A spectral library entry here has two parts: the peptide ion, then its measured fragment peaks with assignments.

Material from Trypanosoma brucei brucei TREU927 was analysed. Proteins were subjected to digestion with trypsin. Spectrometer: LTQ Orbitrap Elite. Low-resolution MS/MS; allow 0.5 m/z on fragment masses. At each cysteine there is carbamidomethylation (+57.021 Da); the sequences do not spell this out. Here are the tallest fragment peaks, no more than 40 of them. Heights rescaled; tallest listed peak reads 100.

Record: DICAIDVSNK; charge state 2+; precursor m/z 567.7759
201.12	12	a2
221.11	9	?
228.97	7	b2
248.17	13	?
306.42	7	?
321.05	16	?
348.11	15	y3
369.14	7	?
382.14	13	?
389.17	16	b3
395.21	17	?
417.69	9	?
447.24	9	y4
453.72	100	y8²⁺
460.12	16	b4
510.63	9	y9²⁺
520.38	28	?
524.32	11	?
531.37	11	?
544.59	8	?
545.54	13	?
546.30	12	?
549.29	7	?
550.42	19	?
552.96	9	?
553.60	7	?
555.28	19	b5-H2O
556.29	17	?
558.06	14	?
559.10	18	precursor-H2O²⁺
611.39	8	?
661.54	7	?
662.33	7	?
675.49	22	y6
726.01	11	?
734.78	8	?
746.45	31	y7
787.17	14	?
797.36	13	?
906.46	32	y8
Estimated probability: 99%

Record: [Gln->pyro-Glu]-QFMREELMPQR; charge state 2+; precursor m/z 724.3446
226.15	12	?
276.20	12	?
366.23	16	?
383.27	31	y3-NH3
400.31	67	y3
401.25	12	y3 isotope
513.36	28	y4-H2O
531.28	42	y4
546.38	24	b4
564.31	13	?
617.96	16	?
637.71	14	?
641.51	19	?
644.54	59	y5
645.47	17	y5 isotope
647.34	13	?
658.41	19	b5-NH3
703.60	22	?
715.28	12	precursor-H2O²⁺
716.17	34	?
772.57	29	?
773.55	28	?
787.37	14	b6-NH3
804.41	54	b6
805.45	13	b6 isotope
902.50	29	y7
903.58	14	y7 isotope
917.58	20	b7
918.58	12	b7 isotope
946.95	25	?
947.74	36	?
948.75	17	?
955.74	14	?
956.96	20	?
1020.53	25	a8
1048.56	100	b8
1049.63	56	b8 isotope
1245.78	14	?
1273.70	24	b10
1274.76	14	b10 isotope
Estimated probability: 99%